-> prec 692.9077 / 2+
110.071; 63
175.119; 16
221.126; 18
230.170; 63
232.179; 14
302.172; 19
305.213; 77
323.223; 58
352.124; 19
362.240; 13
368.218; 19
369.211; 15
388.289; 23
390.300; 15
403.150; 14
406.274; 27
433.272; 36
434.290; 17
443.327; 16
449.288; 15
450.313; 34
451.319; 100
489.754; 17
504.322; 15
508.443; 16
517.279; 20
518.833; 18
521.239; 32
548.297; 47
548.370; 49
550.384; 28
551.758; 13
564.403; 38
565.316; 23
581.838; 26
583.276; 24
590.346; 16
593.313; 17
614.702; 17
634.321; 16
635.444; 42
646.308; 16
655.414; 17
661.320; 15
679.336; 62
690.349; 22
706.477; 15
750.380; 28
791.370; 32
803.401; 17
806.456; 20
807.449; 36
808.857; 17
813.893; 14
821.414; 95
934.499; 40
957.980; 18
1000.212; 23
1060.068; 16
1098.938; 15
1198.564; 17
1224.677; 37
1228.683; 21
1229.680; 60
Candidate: [+304.2071]-QDMAALK[+304.2071]
Confidence in the match: 99%
Precursor mass error: -2.4 ppm
Intensity explained: 35%
Bond coverage: 6 of 6
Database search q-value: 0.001
Taxon: Homo sapiens
Order not shown by the fragments: none
What each peak is: intact tag = 305.213, b1 = 433.272, y1-NH3 = 434.290, y1 = 451.319, b2 = 548.297, y2 = 564.403, y3 = 635.444, b3-H2O = 661.320, b3 = 679.336, y4 = 706.477, b4 = 750.380, b5-H2O = 803.401, b5 = 821.414, b6 = 934.499

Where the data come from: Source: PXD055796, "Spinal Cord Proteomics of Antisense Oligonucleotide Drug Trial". The sample under study is from Homo sapiens. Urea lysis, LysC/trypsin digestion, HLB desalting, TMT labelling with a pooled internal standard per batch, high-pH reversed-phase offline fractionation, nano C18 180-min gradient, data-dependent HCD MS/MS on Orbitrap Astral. Enzyme: trypsin. Instrument: Orbitrap Astral, HCD.